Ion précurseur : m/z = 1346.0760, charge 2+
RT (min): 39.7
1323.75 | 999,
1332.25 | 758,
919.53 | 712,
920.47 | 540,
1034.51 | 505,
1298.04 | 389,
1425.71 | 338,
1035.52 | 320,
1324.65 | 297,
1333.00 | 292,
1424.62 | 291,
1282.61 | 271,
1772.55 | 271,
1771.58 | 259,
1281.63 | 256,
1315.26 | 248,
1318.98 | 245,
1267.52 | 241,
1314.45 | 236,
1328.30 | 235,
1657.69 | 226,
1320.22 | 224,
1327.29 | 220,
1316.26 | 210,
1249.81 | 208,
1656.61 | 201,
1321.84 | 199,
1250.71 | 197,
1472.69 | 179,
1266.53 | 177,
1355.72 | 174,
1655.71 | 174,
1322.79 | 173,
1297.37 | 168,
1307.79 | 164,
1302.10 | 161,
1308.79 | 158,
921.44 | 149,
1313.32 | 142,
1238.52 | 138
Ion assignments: none
Assignment: none found
Measured neutral mass: 2690.137 Da

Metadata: Sample organism: Mus musculus. Proteins were proteolysed with trypsin. Peptides were fragmented with CID. Fragment tolerance: 0.5 m/z.